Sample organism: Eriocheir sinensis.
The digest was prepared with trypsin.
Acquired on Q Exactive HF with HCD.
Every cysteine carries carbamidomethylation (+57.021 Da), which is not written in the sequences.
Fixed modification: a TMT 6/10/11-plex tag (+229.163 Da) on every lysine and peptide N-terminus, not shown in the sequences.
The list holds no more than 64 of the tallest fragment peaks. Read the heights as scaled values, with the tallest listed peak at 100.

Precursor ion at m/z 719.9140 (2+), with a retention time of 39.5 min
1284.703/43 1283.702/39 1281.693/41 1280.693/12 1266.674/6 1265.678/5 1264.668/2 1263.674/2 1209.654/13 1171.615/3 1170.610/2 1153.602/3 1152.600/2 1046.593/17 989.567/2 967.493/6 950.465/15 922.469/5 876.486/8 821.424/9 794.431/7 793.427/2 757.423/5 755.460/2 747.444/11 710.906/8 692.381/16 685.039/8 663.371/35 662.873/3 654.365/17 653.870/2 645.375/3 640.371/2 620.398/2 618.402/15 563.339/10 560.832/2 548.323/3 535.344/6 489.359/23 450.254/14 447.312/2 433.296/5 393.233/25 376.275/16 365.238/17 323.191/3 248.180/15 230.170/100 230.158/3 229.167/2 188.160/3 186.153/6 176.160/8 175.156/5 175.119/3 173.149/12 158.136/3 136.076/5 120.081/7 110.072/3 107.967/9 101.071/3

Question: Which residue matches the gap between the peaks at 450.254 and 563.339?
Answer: Taking the difference yields 113.085, in agreement with leucine or isoleucine (L/I), residue mass 113.084.

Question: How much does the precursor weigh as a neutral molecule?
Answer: Multiplying (m/z − 1.00728) by 2 gives a neutral mass of 1437.813 Da.

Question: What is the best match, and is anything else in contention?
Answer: YGLEEEKL [99%]

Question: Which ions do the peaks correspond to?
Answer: 136.076 -> imm Y, 230.170 -> intact tag, 365.238 -> a1, 393.233 -> b1, 450.254 -> b2, 489.359 -> y2, 535.344 -> a3, 563.339 -> b3, 618.402 -> y3, 654.365 -> b7++, 692.381 -> b4, 710.906 -> p-H2O++, 747.444 -> y4, 793.427 -> a5, 821.424 -> b5, 876.486 -> y5, 922.469 -> a6, 950.465 -> b6, 989.567 -> y6, 1046.593 -> y7

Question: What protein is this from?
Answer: Translationally-controlled tumor protein homolog (TCTP, I1SV74), residues 161 to 168.

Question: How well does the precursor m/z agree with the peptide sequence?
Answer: The error is +0.9 ppm, given a calculated m/z of 719.9133.